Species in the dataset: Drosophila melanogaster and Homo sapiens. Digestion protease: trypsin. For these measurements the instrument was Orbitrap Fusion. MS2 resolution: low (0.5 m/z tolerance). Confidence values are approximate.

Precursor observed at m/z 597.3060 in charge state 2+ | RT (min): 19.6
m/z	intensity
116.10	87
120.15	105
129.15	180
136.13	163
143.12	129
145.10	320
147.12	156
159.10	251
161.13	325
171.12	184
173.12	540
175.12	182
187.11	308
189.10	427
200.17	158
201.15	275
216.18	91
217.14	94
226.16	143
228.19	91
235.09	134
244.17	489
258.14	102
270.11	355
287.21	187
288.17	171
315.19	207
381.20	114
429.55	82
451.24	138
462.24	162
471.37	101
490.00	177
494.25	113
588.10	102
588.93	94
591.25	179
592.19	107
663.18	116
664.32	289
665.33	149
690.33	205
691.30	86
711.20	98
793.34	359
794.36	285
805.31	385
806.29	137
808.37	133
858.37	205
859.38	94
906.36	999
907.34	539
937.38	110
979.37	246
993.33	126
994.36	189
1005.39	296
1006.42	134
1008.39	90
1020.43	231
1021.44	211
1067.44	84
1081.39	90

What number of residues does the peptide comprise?
It contains 11 residues.

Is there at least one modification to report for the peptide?
No, none.

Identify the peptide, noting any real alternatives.
TSVTDVEFAPK (0.99)

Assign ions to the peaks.
y1 at 147.12, y2 at 244.17, y3 at 315.19, y4 at 462.24, y5 at 591.25, y6 at 690.33, y7 at 805.31, y8 at 906.36, y9 at 1005.39, b2 at 189.10, y1-H2O at 129.15, y2-H2O at 226.16, b2-H2O at 171.12, b3-H2O at 270.11, a2 at 161.13, immonium F at 120.15, y6 iso1 at 691.30, y7 iso1 at 806.29, y8 iso1 at 907.34, y9 iso1 at 1006.42